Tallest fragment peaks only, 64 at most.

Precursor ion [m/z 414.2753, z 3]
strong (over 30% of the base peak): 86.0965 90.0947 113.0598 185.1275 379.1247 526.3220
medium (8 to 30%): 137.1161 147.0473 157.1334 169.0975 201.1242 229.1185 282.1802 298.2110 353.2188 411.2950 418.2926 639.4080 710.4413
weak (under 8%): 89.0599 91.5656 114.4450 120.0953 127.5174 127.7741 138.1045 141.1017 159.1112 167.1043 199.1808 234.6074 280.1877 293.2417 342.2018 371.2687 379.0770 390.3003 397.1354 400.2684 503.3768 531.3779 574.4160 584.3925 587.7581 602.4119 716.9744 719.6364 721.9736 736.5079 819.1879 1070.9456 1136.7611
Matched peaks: 86.0965 is immonium L/I | 141.1017 is internal PA-CO | 169.0975 is internal PA | 185.1275 is y(1) | 201.1242 is internal LD-CO | 229.1185 is internal LD | 282.1802 is internal LPA | 298.2110 is y(2) | 342.2018 is internal LDL | 353.2188 is internal PAIA | 411.2950 is y(3) | 418.2926 is b(4) | 503.3768 is a(5) | 526.3220 is y(4) | 531.3779 is b(5) | 574.4160 is a(6) | 602.4119 is b(6) | 639.4080 is y(5) | 710.4413 is y(6)
First choice: K(+8.01)LPAIALDLLR(+10.01) [near certain]
Modified residues: a heavy SILAC label on K1 and a heavy SILAC label on R11
Elemental formula: C45[13C]12H103N9[15N]6O14
Theoretical neutral mass: 1239.8034 Da
Backbone bonds with an ion: 7 of 10
Order not fixed by the main ion series: K1-A4

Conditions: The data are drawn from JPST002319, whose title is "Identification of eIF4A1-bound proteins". Organism: Homo sapiens. The sample: strain: HEK293; material: cells; extract: streptavidin pulldown; silac mix: light naive cells vs heavy SBP-tagged eIF4A1-expressing cells. Protease used: trypsin. Mass spectrometer: Q Exactive.